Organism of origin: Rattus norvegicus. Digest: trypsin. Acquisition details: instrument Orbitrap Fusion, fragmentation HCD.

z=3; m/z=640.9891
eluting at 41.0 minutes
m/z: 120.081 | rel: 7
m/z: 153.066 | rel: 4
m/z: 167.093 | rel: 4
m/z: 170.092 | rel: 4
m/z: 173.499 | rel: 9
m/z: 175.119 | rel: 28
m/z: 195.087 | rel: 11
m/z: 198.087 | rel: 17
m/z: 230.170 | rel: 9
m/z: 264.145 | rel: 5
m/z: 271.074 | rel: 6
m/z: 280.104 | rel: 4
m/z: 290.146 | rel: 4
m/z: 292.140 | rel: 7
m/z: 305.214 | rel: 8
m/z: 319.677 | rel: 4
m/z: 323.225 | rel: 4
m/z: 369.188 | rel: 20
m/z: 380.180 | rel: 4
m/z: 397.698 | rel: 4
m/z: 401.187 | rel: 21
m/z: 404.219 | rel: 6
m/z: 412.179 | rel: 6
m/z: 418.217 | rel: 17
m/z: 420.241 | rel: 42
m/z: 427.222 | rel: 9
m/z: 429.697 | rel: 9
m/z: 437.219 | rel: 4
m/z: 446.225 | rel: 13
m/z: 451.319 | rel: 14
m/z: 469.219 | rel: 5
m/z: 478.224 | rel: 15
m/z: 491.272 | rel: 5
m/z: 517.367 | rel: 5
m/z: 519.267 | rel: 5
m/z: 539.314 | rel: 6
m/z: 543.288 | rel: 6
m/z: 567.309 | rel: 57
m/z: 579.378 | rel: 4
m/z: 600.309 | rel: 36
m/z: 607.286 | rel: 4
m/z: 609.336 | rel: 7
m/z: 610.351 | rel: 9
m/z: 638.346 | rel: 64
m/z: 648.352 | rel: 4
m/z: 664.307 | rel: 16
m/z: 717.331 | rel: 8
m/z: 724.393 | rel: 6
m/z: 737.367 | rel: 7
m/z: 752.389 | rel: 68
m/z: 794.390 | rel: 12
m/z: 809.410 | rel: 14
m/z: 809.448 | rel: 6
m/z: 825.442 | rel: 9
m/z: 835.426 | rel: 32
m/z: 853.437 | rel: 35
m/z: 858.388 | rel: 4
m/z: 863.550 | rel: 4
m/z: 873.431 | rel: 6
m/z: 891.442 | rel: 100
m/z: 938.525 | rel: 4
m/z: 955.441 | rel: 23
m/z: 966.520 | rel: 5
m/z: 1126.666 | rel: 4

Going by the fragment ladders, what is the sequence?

Precursor m/z = 640.9891, charge = 3+, neutral mass = 1919.945 Da.

The y ladder begins at 19.018 (water plus a proton) and is read from the C-terminus:
y1 175.119: +156.101 = R
y2 290.146: +115.027 = D
y? 607.286: +317.140 = a gap of unknown composition
y? 664.307: +57.021 = G
y? 858.388: +194.081 = a gap that may be G + H (this step gives no order)
y? 955.441: +97.053 = P
What is left from the last y ion to MH+: 965.51 = a gap of unknown composition

b ladder from the N-terminus, baseline proton = 1.007:
b1 420.241: +419.234 = D with the terminal +304.21
b2 567.309: +147.068 = F
b3 638.346: +71.037 = A
b4 752.389: +114.043 = N
b5 853.437: +101.048 = T
b6 966.520: +113.083 = L/I

So far the sequence reads [+304.2071]-DFANTLP{194.081}G{317.140}DR, with masses in place of the unread parts. Leu and Ile weigh the same, so both are written L.

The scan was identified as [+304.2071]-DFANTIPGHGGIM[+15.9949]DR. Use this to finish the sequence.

The gap of 194.081 is GH, calculated 194.080.
The gap of 317.140 is GIM[+15.9949], calculated 317.141.
The peptide's calculated mass is 1919.948 Da.

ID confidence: 0.99
Matched peaks:
120.081,Imm-F
167.093,internal GH-CO
175.119,y1
195.087,internal GH
290.146,y2
292.140,internal PGH
305.214,tag ion
369.188,y7-CH4SO++
397.698,y8-CH4SO++
401.187,y7++
420.241,b1
429.697,y8++
446.225,y9-CH4SO++
469.219,y9-H2O++
478.224,y9++
519.267,internal PGHGGI
539.314,a2
543.288,y5-CH4SO
567.309,b2
600.309,y6-CH4SO
607.286,y5
610.351,a3
638.346,b3
664.307,y6
724.393,a4
737.367,y7-CH4SO
752.389,b4
794.390,y8-CH4SO
825.442,a5
835.426,b5-H2O
853.437,b5
858.388,y8
891.442,y9-CH4SO
938.525,a6
955.441,y9
966.520,b6